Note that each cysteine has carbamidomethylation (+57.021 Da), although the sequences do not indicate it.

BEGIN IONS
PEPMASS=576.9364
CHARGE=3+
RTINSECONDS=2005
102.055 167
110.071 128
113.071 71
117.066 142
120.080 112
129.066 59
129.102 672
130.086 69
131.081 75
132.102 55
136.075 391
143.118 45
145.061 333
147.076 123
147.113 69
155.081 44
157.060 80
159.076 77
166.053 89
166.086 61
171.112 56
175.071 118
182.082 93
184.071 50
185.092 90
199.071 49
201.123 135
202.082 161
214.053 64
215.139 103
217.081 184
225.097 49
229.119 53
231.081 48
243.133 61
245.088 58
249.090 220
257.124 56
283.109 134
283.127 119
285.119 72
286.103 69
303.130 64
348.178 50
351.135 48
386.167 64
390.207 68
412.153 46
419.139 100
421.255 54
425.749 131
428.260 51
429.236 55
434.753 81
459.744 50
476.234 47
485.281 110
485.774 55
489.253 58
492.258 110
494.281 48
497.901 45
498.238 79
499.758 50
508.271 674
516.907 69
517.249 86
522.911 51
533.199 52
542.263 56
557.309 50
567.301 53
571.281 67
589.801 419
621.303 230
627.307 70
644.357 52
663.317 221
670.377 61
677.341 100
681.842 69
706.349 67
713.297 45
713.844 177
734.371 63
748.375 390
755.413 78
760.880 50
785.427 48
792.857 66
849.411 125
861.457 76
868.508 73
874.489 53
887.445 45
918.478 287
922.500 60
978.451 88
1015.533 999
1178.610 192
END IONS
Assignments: y1 +K 147.113; y5 677.341; y6 +A 748.375; y7 +I 861.457; y8 +G 918.478; y8++ 459.744; y9 +P 1015.533; y9++ 508.271; y10 +Y 1178.610; y10++ 589.801; y11++ +M(ox) 663.317; y12++ +T 713.844; b2 +SG 145.061; b3 +G 202.082; b4 +T 303.130; y1-H2O 129.102; y1-NH3 130.086; y9-NH3++ 499.758; y12-CH4SO++ 681.842; b3-H2O 184.071; b4-H2O 285.119; b5-H2O 386.167; b6-H2O 533.199; a2 117.066; int(GT-CO) 131.081; int(GI-CO) 143.118; int(PG) 155.081; int(GT) 159.076; int(GI) 171.112; int(TM(ox)-H2O) 231.081; int(TM(ox)) 249.090; int(TM(ox)Y) 412.153; imm Y 136.075
Candidate: SGGTTM(ox)YPGIADRMQK, 99%
Molecular formula: C71H117N21O25S2
Calculated mass: 1727.7971 Da
Share of listed intensity explained: 55%
Cleavages seen: 11 of 15
Neutral mass: 1727.787 Da
Residues whose order the peaks leave open: S1-G2, D12-Q15

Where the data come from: Species sampled: Homo sapiens. Dissociation method: HCD.